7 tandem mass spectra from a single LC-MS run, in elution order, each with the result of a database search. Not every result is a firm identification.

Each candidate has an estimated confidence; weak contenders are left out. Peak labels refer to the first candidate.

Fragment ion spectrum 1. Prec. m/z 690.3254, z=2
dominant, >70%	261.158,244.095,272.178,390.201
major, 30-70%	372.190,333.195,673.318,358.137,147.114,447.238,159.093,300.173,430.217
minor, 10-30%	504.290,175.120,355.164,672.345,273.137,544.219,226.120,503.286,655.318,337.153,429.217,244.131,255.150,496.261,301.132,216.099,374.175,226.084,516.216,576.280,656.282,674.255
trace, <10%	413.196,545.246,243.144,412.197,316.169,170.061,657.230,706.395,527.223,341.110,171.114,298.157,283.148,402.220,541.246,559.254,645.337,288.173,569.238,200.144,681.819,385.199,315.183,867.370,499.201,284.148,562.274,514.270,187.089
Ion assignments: none made
Best candidate: unassigned

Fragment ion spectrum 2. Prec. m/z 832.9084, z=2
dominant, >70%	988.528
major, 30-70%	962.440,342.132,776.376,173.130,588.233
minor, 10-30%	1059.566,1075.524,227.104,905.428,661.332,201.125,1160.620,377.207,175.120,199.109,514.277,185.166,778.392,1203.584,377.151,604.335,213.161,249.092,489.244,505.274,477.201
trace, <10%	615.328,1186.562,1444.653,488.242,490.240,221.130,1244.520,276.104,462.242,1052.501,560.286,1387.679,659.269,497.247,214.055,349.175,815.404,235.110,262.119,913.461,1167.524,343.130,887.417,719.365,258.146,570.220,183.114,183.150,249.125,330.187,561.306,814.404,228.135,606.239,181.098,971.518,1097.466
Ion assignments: y8 at 988.528, b3 at 342.132, b5-H2O at 588.233, y9 at 1059.566, b2 at 227.104, y10 at 1160.620, y1 at 175.120, a2 at 199.109, y4 at 514.277, y6 at 778.392, y5 at 615.328, b6-H2O at 659.269, y4-NH3 at 497.247, b8 at 887.417, b5 at 606.239
Best candidate: [+26.0157]-EADYTAPIYTPQNR (prob. 0.90)
Modified residues: an acetaldehyde adduct on the N-terminus | Monoisotopic mass: 1663.7842 Da | Intensity explained: 38%

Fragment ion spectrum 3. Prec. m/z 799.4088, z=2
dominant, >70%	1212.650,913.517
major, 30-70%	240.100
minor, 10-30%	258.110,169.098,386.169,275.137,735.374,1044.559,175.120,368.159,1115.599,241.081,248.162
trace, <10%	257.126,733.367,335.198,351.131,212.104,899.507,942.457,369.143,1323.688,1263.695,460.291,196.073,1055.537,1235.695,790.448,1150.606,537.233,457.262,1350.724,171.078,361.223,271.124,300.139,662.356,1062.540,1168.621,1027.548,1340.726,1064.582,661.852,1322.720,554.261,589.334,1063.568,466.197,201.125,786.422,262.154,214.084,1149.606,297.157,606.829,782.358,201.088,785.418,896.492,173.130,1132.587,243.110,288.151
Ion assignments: y11 at 1212.650, y8 at 913.517, b2-H2O at 240.100, b2 at 258.110, internal-PA at 169.098, b3 at 386.169, y9 at 1044.559, y1 at 175.120, b3-H2O at 368.159, y10 at 1115.599, b2-NH3 at 241.081, internal-PN at 212.104, b3-NH3 at 369.143, y12-NH3 at 1323.688, y4 at 460.291, b5-NH3 at 537.233, y8^2 at 457.262, y3 at 361.223, internal-PAM at 300.139, y12-H2O^2 M+1 at 662.356, y12-H2O^2 at 661.852, b5 at 554.261, y5 at 589.334, b4-NH3 at 466.197, y2 at 262.154, internal-QPA at 297.157, y11^2 at 606.829, b7 at 782.358, y8-NH3 at 896.492, internal-NQ at 243.110
Best candidate: [+42.0106]-TNQPAMPNLEVVSR (prob. 0.55)

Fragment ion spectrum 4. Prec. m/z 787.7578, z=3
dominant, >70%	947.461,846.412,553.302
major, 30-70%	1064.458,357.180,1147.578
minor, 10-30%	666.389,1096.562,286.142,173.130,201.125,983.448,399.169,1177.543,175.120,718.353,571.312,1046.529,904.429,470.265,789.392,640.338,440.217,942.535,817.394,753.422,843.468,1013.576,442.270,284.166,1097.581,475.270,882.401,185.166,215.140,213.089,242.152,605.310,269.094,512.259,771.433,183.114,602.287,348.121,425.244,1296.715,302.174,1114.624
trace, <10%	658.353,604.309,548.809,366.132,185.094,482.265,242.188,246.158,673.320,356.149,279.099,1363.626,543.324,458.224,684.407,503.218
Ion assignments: y9 at 947.461, y8 at 846.412, y11 at 1147.578, y1 at 175.120, y6 at 718.353, y10 at 1046.529, y7 at 789.392, b8 at 942.535, b7 at 843.468, b9 at 1013.576, y4 at 475.270, a2 at 185.166, y5 M+1 at 605.310, internal-PEEFV at 602.287, internal-TVT at 302.174, b10 at 1114.624, y5 at 604.309, b10-H2O^2 at 548.809, y2 at 246.158, internal-PEEFVA at 673.320, internal-PEE at 356.149, internal-PEEF at 503.218
Best candidate: VLKPEEFVATVTVTGANETQAR with an M+1 precursor (prob. 0.99)
Modified residues: none | Monoisotopic mass: 2359.2383 Da | Intensity explained: 38%

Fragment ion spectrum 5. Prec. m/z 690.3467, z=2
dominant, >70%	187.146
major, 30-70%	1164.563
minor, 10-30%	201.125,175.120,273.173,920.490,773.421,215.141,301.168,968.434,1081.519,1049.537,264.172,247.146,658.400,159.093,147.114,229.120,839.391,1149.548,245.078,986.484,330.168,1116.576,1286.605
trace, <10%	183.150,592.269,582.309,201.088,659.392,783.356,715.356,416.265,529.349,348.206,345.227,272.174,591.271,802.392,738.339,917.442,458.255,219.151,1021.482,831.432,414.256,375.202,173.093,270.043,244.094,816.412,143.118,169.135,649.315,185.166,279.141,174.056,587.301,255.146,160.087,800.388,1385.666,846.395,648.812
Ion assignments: a2 at 187.146, y10 at 1164.563, y1 at 175.120, y8 at 920.490, y7 at 773.421, b2 at 215.141, y9 at 1049.537, b3 at 330.168, y4 at 416.265, y5 at 529.349, y3 at 345.227
Best candidate: TLDEFDELAGIR with an M+1 precursor (prob. 0.90)
Modified residues: none | Monoisotopic mass: 1377.6776 Da | Intensity explained: 38%

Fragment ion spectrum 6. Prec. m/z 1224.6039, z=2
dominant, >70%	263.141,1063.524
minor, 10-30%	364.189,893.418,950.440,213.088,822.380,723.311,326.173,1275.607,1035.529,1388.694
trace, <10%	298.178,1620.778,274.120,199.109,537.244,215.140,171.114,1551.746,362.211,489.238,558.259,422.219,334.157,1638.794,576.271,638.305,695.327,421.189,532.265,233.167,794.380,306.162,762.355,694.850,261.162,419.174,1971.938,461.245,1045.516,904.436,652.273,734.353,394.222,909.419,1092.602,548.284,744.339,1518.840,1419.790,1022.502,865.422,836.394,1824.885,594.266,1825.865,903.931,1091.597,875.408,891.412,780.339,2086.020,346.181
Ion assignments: y2 at 263.141, b11 at 1063.524, y3 at 364.189, b9 at 893.418, b10 at 950.440, internal-PD at 213.088, b8 at 822.380, b7 at 723.311, internal-LPD at 326.173, b13 at 1275.607, a11 at 1035.529, b14 at 1388.694, b16-H2O at 1620.778, internal-SW at 274.120, internal-TP at 199.109, b5 at 537.244, internal-IT at 215.140, b2 at 171.114, b15 at 1551.746, internal-FIT at 362.211, internal-PDIY at 489.238, b4 at 422.219, internal-WF at 334.157, b16 at 1638.794, internal-PDIYS at 576.271, b13^2 at 638.305, internal-SWF at 421.189, b11^2 at 532.265, internal-FI-CO at 233.167, a8 at 794.380, internal-WF-CO at 306.162, internal-PDIYSW at 762.355, b14^2 at 694.850, internal-FI at 261.162, b18 at 1971.938, b11-H2O at 1045.516, b17-H2O^2 M+1 at 904.436, a4 at 394.222, a9 at 865.422, b6 at 594.266, b17-H2O^2 at 903.931, b9-H2O at 875.408, y3-H2O at 346.181
Best candidate: AVGH[+57.0215]DGEVAGLPDIYSWFITPF (prob. 0.70)

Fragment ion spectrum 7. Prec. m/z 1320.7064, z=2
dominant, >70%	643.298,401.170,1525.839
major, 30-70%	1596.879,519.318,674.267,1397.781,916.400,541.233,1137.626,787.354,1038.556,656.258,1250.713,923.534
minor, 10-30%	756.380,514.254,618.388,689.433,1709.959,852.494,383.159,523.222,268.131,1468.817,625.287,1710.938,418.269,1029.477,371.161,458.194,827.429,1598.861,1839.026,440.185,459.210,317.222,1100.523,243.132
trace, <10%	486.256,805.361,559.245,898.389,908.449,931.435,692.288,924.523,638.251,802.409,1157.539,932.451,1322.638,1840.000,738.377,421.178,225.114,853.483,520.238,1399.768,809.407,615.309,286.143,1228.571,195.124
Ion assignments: internal-PSTDLE at 643.298, internal-PSTD at 401.170, y15 at 1525.839, y16 at 1596.879, y5 at 519.318, y13 at 1397.781, y11 at 1137.626, y10 at 1038.556, y12 at 1250.713, y9 at 923.534, internal-PSTDL at 514.254, y6 at 618.388, y7 at 689.433, y17 at 1709.959, y8 at 852.494, internal-PST-H2O at 268.131, y14 at 1468.817, y4 at 418.269, internal-TDLE at 459.210, y3 at 317.222, b7 at 802.409, internal-DAYA at 421.178, internal-PST at 286.143
Best candidate: [+27.9949]-FIPSTDLEIAGAFLVDAYAVTTGLK (prob. 0.30) / FIPS[+27.9949]TDLEIAGAFLVDAYAVTTGLK (prob. 0.30) / FIPST[+27.9949]DLEIAGAFLVDAYAVTTGLK (prob. 0.15)

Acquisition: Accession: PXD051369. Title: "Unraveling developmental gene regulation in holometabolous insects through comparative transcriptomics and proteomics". The sample was prepared from Bombyx mori. Sample details: material: whole animal; time: egg, freshly laid (white); stage: egg. The enzyme used for digestion was trypsin. Spectra from Orbitrap Exploris 480, fragmentation method HCD.